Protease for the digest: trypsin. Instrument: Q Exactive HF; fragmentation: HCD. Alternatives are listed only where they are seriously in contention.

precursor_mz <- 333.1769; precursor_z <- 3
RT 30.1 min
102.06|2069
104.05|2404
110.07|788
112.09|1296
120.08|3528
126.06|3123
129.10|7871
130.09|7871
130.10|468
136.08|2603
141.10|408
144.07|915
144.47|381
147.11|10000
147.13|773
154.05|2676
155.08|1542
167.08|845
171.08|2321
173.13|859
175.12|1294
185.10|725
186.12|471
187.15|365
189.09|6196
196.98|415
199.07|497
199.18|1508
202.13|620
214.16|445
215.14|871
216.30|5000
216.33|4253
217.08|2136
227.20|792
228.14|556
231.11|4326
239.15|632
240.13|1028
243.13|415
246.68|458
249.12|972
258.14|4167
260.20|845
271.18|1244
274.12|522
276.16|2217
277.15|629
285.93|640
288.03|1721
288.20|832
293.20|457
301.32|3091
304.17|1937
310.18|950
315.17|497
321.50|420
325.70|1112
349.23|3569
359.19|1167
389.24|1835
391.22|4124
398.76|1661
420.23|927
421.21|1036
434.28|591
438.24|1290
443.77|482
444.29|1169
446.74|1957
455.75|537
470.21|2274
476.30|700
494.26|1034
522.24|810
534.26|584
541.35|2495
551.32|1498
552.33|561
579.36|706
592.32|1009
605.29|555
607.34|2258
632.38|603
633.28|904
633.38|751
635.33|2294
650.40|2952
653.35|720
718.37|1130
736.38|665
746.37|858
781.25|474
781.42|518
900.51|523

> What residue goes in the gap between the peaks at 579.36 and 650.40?
The residue mass of alanine (A) is 71.04, which matches the gap of 71.04.

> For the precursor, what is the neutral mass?
996.509 Da, calculated as (m/z − 1.00728) × 3.

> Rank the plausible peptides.
SEMARYLK (99%)

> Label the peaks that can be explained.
{"147.11": "y1", "129.10": "y1-H2O", "130.09": "y1-NH3", "189.09": "a2", "391.22": "y6²⁺", "650.40": "y5", "136.08": "imm(Y)", "104.05": "imm(M)", "217.08": "b2", "102.06": "imm(E)", "446.74": "y7-H2O²⁺", "112.09": "imm(R-NH3)", "359.19": "int. MAR", "325.70": "y5²⁺", "260.20": "y2", "633.38": "y5-NH3", "579.36": "y4", "455.75": "y7²⁺", "781.42": "y6", "199.07": "b2-H2O"}

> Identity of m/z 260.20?
m/z 260.20 is identified as y2, representing the last 2 residues (LK), charge 1+.

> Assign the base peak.
Peak at m/z 147.11, assigned y1: the last residue (K), charge 1+.